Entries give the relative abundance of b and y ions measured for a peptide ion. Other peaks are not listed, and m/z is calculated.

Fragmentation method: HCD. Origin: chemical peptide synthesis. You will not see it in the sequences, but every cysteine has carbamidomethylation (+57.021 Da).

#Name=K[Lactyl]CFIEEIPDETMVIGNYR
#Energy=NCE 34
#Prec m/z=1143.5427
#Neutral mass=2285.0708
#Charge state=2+
* 175.119 -> 104 y1
* 338.182 -> 44 y2
* 452.225 -> 25 y3
* 509.247 -> 141 y4
* 622.331 -> 107 y5
* 721.399 -> 51 y6
* 852.440 -> 47 y7
* 953.487 -> 133 y8
* 1082.530 -> 311 y9
* 1197.557 -> 45 y10
* 1294.610 -> 1000 y11
* 1333.598 -> 23 b10
* 1407.694 -> 143 y12
* 1536.736 -> 95 y13
* 1665.779 -> 124 y14
* 1778.863 -> 40 y15
* 1925.931 -> 27 y16
$$$$

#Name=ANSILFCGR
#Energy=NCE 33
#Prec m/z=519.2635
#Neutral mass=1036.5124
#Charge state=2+
* 175.119 -> 48 y1
* 186.087 -> 234 b2
* 232.140 -> 44 y2
* 273.119 -> 197 b3
* 326.665 -> 15 y5²⁺
* 386.203 -> 15 b4
* 392.171 -> 132 y3
* 539.240 -> 510 y4
* 652.324 -> 1000 y5
* 765.408 -> 214 y6
* 852.440 -> 383 y7
* 966.483 -> 9 y8
$$$$

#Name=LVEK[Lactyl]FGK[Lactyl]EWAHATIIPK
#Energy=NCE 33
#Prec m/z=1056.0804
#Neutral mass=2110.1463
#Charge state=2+
* 147.113 -> 166 y1
* 213.160 -> 207 b2
* 244.166 -> 1000 y2
* 342.202 -> 96 b3
* 357.250 -> 141 y3
* 542.318 -> 99 b4
* 642.419 -> 49 y6
* 779.477 -> 68 y7
* 785.425 -> 46 y13²⁺
* 850.515 -> 52 y8
* 1036.594 -> 92 y9
* 1165.636 -> 94 y10
* 1422.774 -> 145 y12
* 1540.779 -> 88 b12
* 1569.842 -> 138 y13
* 1641.827 -> 39 b13
* 1754.911 -> 50 b14
* 1867.995 -> 62 b15
$$$$

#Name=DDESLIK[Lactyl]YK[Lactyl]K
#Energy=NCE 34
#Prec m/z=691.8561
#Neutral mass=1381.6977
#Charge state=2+
* 147.113 -> 412 y1
* 231.061 -> 523 b2
* 347.229 -> 1000 y2
* 360.104 -> 155 b3
* 447.136 -> 129 b4
* 510.292 -> 549 y3
* 710.408 -> 703 y4
* 823.492 -> 565 y5
* 936.576 -> 178 y6
* 1023.608 -> 278 y7
$$$$

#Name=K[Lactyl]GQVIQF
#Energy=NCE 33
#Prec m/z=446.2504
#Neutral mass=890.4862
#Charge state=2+
* 166.086 -> 557 y1
* 258.145 -> 170 b2
* 294.145 -> 43 y2
* 386.203 -> 1000 b3
* 485.272 -> 664 b4
* 598.356 -> 77 b5
* 726.414 -> 8 b6
$$$$

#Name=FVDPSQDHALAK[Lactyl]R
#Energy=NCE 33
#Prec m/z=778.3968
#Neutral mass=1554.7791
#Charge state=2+
* 175.119 -> 473 y1
* 247.144 -> 151 b2
* 362.171 -> 126 b3
* 375.235 -> 76 y2
* 384.230 -> 99 y6²⁺
* 446.272 -> 104 y3
* 505.773 -> 87 y8²⁺
* 549.289 -> 200 y9²⁺
* 559.356 -> 117 y4
* 597.815 -> 1000 y10²⁺
* 630.393 -> 200 y5
* 655.328 -> 208 y11²⁺
* 767.452 -> 263 y6
* 882.479 -> 191 y7
* 1097.570 -> 147 y9
* 1194.623 -> 361 y10
* 1309.650 -> 81 y11
$$$$

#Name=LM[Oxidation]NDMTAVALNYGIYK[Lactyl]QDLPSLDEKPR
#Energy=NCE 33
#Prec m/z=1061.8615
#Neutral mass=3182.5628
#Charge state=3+
* 175.119 -> 474 y1
* 261.127 -> 216 b2
* 272.172 -> 231 y2
* 490.197 -> 162 b4
* 757.420 -> 140 y6
* 941.505 -> 1000 y8
* 1054.589 -> 349 y9
* 1169.616 -> 218 y10
* 1297.675 -> 330 y11
* 1660.854 -> 204 y13
$$$$

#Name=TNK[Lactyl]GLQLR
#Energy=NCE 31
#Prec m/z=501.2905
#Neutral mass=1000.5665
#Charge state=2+
* 175.119 -> 309 y1
* 216.098 -> 263 b2
* 288.203 -> 205 y2
* 393.745 -> 150 y6²⁺
* 416.214 -> 195 b3
* 416.262 -> 281 y3
* 450.767 -> 54 y7²⁺
* 473.235 -> 28 b4
* 529.346 -> 164 y4
* 586.320 -> 26 b5
* 586.367 -> 1000 y5
* 714.378 -> 5 b6
* 786.483 -> 681 y6
* 827.462 -> 1 b7
* 900.526 -> 45 y7
$$$$

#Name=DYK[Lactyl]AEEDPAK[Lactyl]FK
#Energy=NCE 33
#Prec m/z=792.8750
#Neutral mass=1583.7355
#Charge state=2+
* 147.113 -> 240 y1
* 279.098 -> 49 b2
* 294.181 -> 157 y2
* 479.214 -> 690 b3
* 494.297 -> 238 y3
* 565.334 -> 51 y4
* 646.288 -> 75 b10²⁺
* 653.830 -> 42 y10²⁺
* 662.387 -> 1000 y5
* 777.414 -> 197 y6
* 906.457 -> 202 y7
* 1035.499 -> 320 y8
* 1106.536 -> 583 y9
* 1306.652 -> 74 y10
$$$$

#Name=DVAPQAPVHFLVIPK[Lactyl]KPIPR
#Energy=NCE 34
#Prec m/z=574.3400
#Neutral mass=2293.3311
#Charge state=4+
* 175.119 -> 163 y1
* 215.103 -> 582 b2
* 241.658 -> 20 y4²⁺
* 272.172 -> 78 y2
* 286.140 -> 99 b3
* 305.705 -> 19 y5²⁺
* 385.256 -> 20 y3
* 405.763 -> 19 y6²⁺
* 454.290 -> 401 y7²⁺
* 482.309 -> 617 y4
* 506.317 -> 25 y12³⁺
* 510.832 -> 60 y8²⁺
* 560.366 -> 12 y9²⁺
* 571.691 -> 58 y14³⁺
* 595.370 -> 17 y15³⁺
* 610.404 -> 150 y5
* 616.908 -> 17 y10²⁺
* 670.407 -> 73 y17³⁺
* 690.442 -> 63 y11²⁺
* 694.086 -> 19 y18³⁺
* 758.972 -> 84 y12²⁺
* 778.409 -> 16 b8
* 808.506 -> 20 y13²⁺
* 810.520 -> 57 y6
* 857.032 -> 143 y14²⁺
* 892.551 -> 99 y15²⁺
* 907.572 -> 1000 y7
* 956.580 -> 37 y16²⁺
* 1020.656 -> 215 y8
* 1119.725 -> 169 y9
* 1232.809 -> 126 y10
* 1379.877 -> 84 y11
* 1516.936 -> 13 y12
$$$$

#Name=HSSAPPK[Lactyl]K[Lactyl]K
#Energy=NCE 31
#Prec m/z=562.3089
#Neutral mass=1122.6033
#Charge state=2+
* 147.113 -> 272 y1
* 225.098 -> 583 b2
* 312.130 -> 69 b3
* 347.229 -> 179 y2
* 383.167 -> 301 b4
* 480.220 -> 127 b5
* 547.345 -> 9 y3
* 644.398 -> 261 y4
* 741.451 -> 1000 y5
* 777.389 -> 84 b7
* 812.488 -> 54 y6
* 899.520 -> 423 y7
* 977.505 -> 25 b8
* 986.552 -> 330 y8
$$$$

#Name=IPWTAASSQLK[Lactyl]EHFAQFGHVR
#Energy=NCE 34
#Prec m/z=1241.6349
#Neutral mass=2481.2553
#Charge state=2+
* 175.119 -> 960 y1
* 211.144 -> 440 b2
* 274.187 -> 235 y2
* 397.223 -> 206 b3
* 468.268 -> 385 y4
* 569.308 -> 202 b5
* 615.336 -> 388 y5
* 743.395 -> 376 y6
* 814.432 -> 631 y7
* 942.468 -> 203 b9
* 961.500 -> 631 y8
* 1098.559 -> 1000 y9
* 1185.093 -> 219 y20²⁺
* 1227.602 -> 872 y10
* 1427.718 -> 698 y11
* 1540.802 -> 400 y12
* 1842.925 -> 439 y15
$$$$